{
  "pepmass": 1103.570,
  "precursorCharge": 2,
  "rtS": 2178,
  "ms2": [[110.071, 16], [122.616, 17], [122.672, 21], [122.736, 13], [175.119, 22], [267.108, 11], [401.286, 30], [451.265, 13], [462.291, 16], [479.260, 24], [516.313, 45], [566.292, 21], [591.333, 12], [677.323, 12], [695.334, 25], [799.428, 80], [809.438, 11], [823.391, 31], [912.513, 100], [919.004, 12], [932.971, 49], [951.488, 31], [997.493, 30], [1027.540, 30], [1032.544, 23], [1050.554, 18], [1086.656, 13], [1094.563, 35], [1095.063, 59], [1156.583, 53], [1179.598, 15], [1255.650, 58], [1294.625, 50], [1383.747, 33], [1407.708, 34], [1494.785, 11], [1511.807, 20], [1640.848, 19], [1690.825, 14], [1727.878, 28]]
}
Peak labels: y1 +R at 175.119, y3 +IL at 401.286, y4 +D at 516.313, y7 +PAD at 799.428, y8 +L at 912.513, y9 +D at 1027.540, y10 +E at 1156.583, y11 +V at 1255.650, y12 +K at 1383.747, y13 +Q at 1511.807, y14 +E at 1640.848, y15 +S at 1727.878, y16++ +H at 932.971, y17++ +E at 997.493, b4 at 479.260, b5 +S at 566.292, b6 +E at 695.334, b7 +Q at 823.391, b8 +K at 951.488, b9 +V at 1050.554, b10 +E at 1179.598, b11 +D at 1294.625, b12 +L at 1407.708, b15 +PAD at 1690.825, y13-NH3 at 1494.785, b6-H2O at 677.323, b9-H2O at 1032.544, a4 at 451.265, precursor-H2O++ at 1094.563, precursor-NH3++ at 1095.063, int. EH at 267.108, H immonium at 110.071
Match: LVEHSEQKVEDLPADDILR
Probability correct: 0.99
Modifications: none; Elemental formula: C95H156N26O34; Explained intensity: 90%; Bonds covered: 14 of 18; Neutral mass: 2205.125 Da

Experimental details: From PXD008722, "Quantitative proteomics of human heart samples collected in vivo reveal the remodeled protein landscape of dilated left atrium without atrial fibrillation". Organism of origin: Homo sapiens. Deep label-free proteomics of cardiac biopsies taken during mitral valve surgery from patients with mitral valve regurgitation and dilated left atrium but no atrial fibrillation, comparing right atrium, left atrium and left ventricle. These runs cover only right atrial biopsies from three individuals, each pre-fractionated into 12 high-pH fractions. The sample: material: right atrium biopsy; clinical group: mitral valve regurgitation; fraction: 9. Digestion of the proteins employed trypsin. Fragmentation: HCD; instrument: Q Exactive.